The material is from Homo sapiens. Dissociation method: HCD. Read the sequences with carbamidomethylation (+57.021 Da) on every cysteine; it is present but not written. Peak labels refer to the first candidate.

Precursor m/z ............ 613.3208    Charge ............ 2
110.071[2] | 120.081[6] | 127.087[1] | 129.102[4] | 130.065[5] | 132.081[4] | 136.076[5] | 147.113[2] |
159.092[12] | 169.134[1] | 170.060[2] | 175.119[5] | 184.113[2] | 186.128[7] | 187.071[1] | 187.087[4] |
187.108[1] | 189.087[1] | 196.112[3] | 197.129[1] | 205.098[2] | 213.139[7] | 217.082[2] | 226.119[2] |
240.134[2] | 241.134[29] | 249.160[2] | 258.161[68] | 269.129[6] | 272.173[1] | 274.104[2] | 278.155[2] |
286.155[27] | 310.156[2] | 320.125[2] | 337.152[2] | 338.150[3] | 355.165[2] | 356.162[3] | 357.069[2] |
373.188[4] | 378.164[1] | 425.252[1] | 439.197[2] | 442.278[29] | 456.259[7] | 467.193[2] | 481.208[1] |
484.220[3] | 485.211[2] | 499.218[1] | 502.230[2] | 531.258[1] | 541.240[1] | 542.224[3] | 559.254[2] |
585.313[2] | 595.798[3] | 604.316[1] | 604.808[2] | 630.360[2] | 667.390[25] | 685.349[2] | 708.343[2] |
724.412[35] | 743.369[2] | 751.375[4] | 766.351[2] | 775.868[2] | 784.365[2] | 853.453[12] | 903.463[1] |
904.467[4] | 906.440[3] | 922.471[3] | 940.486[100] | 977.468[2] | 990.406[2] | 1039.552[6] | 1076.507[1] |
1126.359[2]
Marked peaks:
175.119  y1 +R
442.278  y4 +PGL
667.390  y6 +PQ
724.412  y7 +G
853.453  y8 +E
940.486  y9 +S
1039.552  y10 +V
286.155  b2 +WV
373.188  b3 +S
502.230  b4 +E
559.254  b5 +G
784.365  b7 +PQ
425.252  y4-NH3
922.471  y9-H2O
484.220  b4-H2O
541.240  b5-H2O
766.351  b7-H2O
258.161  a2
531.258  a5
604.316  precursor-H2O(2+)
604.808  precursor-NH3(2+)
187.071  internal EG
187.108  internal VS
189.087  internal SE-CO
217.082  internal SE
226.119  internal PQ
274.104  internal SEG
159.092  immonium W
Assignment: WVSEGPQPGLR (99%)
Mods: none
Formula: C55H84N16O16
Calculated monoisotopic mass: 1224.6251 Da
Mass error: +1.6 ppm
Bond coverage: 7 of 10
Protein match: Mitotic interactor and substrate of PLK1 (MISP, Q8IVT2)
Location: 380-390
Taxon: Homo sapiens
Stretches of unproven order: P6-Q7, P8-L10